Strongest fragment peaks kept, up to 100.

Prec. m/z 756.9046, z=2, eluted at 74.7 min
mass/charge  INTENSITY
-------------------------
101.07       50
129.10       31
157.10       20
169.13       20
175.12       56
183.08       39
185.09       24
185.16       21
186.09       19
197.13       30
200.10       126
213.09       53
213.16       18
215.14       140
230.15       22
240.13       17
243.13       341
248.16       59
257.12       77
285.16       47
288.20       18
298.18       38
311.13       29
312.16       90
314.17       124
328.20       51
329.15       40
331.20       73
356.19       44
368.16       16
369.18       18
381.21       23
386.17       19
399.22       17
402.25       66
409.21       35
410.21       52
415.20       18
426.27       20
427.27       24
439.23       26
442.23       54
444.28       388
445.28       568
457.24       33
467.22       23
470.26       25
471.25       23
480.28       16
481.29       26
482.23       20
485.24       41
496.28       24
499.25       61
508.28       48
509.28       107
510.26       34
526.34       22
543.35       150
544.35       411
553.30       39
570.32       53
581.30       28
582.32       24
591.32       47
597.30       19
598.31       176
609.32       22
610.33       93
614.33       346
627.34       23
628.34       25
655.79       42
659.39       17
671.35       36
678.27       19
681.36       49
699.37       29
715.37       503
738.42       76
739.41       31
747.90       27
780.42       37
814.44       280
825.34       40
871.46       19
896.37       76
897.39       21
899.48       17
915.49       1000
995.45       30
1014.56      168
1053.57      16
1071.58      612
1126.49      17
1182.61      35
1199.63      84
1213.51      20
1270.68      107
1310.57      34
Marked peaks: 175.12 is y1+; 288.20 is y2+; 402.25 is y3+; 614.33 is y5+; 715.37 is y6+; 814.44 is y7+; 915.49 is y8+; 1014.56 is y9+; 1071.58 is y10+; 1199.63 is y11+; 1270.68 is y12+; 243.13 is b2+; 314.17 is b3+; 442.23 is b4+; 499.25 is b5+; 598.31 is b6+; 699.37 is b7+; 899.48 is b9+; 597.30 is y5-NH3+; 1053.57 is y10-H2O+; 1182.61 is y11-NH3+; 591.32 is y11-H2O++; 482.23 is b5-NH3+; 581.30 is b6-NH3+; 681.36 is b7-H2O+; 780.42 is b8-H2O+; 215.14 is a2+; 570.32 is a6+; 747.90 is precursor-H2O++; 129.10 is int. GV-CO; 157.10 is int. GV; 185.09 is int. PD-CO; 186.09 is int. QG; 200.10 is int. AQ; 213.09 is int. PD; 257.12 is int. AQG; 285.16 is int. QGV; 298.18 is int. VTP; 311.13 is int. EAQ-H2O; 329.15 is int. EAQ; 356.19 is int. AQGV; 386.17 is int. EAQG; 399.22 is int. TVTP; 101.07 is immonium Q
Ranking:
#1 LEAQGVTVTPDNLR: firm, 99%
PTMs: none | Chemical formula: C64H109N19O23 | Precursor mass error: +0.2 ppm | Matched intensity: 61% | Neutral mass: 1511.795 Da | Residues whose order the peaks leave open: L1-E2, P10-D11
Probably co-isolated: TTPSMVAFSDDGER/2 at m/z 756.84, with 678.27 is y6+; 825.34 is y7+; 896.37 is y8+; 995.45 is y9+; 1126.49 is y10+; 1213.51 is y11+; 1310.57 is y12+

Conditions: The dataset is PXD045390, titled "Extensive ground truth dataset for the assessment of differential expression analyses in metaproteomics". Proteins were cut into peptides with trypsin. Spectra were acquired by HCD fragmentation; the instrument was Orbitrap Exploris 480.